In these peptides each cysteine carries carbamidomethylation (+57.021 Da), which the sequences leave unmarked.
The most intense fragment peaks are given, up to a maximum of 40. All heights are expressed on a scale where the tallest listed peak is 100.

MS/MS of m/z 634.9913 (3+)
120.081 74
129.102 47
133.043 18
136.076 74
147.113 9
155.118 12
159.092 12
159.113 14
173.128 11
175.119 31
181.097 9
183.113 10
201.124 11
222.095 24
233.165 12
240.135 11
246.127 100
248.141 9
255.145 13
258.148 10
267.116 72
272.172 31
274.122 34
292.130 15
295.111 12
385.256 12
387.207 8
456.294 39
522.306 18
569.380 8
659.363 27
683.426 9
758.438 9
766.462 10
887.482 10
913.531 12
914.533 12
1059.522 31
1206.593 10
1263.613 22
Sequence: MYQFLDKFM[Oxidation]NIALPR (90%); M[Oxidation]YQFLDKFMNIALPR (5%)
Modified residues: oxidation on M9 | Elemental formula: C88H135N21O22S2 | Monoisotopic mass: 1901.9532 Da | Share of listed intensity explained: 46% | Measured neutral mass: 1901.952 Da | Order not shown by the fragments: M1-Y2, Q3-M9
Interpreted peaks, taking the likeliest candidate:
120.081 74 imm F
129.102 47 none
133.043 18 none
136.076 74 imm Y
147.113 9 none
155.118 12 none
159.092 12 none
159.113 14 none
173.128 11 none
175.119 31 y1
181.097 9 none
183.113 10 none
201.124 11 none
222.095 24 none
233.165 12 none
240.135 11 none
246.127 100 none
248.141 9 none
255.145 13 y2-NH3
258.148 10 none
267.116 72 a2
272.172 31 y2
274.122 34 none
292.130 15 int YQ
295.111 12 b2
385.256 12 y3
387.207 8 none
456.294 39 y4
522.306 18 none
569.380 8 y5
659.363 27 none
683.426 9 y6
758.438 9 none
766.462 10 y7-CH4SO
887.482 10 none
913.531 12 y8-CH4SO
914.533 12 y8-CH4SO isotope
1059.522 31 none
1206.593 10 none
1263.613 22 none

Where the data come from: Protease: trypsin. Spectra were acquired by HCD fragmentation; the instrument was Q Exactive HF.